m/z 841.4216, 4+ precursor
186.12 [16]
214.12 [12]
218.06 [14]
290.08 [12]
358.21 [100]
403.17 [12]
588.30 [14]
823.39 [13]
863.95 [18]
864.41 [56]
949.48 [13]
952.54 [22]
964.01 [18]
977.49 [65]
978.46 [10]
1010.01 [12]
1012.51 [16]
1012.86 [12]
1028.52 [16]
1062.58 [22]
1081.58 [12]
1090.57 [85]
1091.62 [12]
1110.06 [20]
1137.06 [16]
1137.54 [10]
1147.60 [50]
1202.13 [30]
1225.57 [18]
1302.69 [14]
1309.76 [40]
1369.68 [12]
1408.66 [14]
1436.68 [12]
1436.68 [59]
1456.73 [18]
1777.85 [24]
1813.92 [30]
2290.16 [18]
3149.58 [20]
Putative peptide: GC[Carbamidomethyl]TLRFELLGC[Carbamidomethyl]ELSGC[Carbamidomethyl]AEPLGLKDNTIPNK
ID confidence: 0.90
Chemical formula: C143H236N40O47S3 | Calculated monoisotopic mass: 3361.6469 Da | Share of listed intensity explained: 57% | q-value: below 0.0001 | Observed mass: 3361.657 Da | Order not shown by the fragments: G1-C2, T3-R5, F6-E7, G15-E18, P19-I27, P28-K30
Interpreted peaks:
186.12 [16] "none"
214.12 [12] "none"
218.06 [14] "b(2)"
290.08 [12] "internal C[Carbamidomethyl]E"
358.21 [100] "y(3)"
403.17 [12] "none"
588.30 [14] "b(5)"
823.39 [13] "none"
863.95 [18] "y(16)++"
864.41 [56] "b(7)"
949.48 [13] "none"
952.54 [22] "none"
964.01 [18] "y(18)++"
977.49 [65] "b(8)"
978.46 [10] "none"
1010.01 [12] "none"
1012.51 [16] "none"
1012.86 [12] "none"
1028.52 [16] "y(19)++"
1062.58 [22] "a(9)"
1081.58 [12] "none"
1090.57 [85] "b(9)"
1091.62 [12] "none"
1110.06 [20] "none"
1137.06 [16] "y(21)++"
1137.54 [10] "none"
1147.60 [50] "b(10)"
1202.13 [30] "none"
1225.57 [18] "none"
1302.69 [14] "none"
1309.76 [40] "y(12)"
1369.68 [12] "none"
1408.66 [14] "none"
1436.68 [12] "b(12)"
1436.68 [59] "none"
1456.73 [18] "none"
1777.85 [24] "none"
1813.92 [30] "y(17)"
2290.16 [18] "none"
3149.58 [20] "none"

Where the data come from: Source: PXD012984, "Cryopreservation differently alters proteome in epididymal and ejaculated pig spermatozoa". Source organism: Sus scrofa domesticus. Experimental condition: material: spermatozoa. For digestion, trypsin was used. Instrument of acquisition: TripleTOF 5600.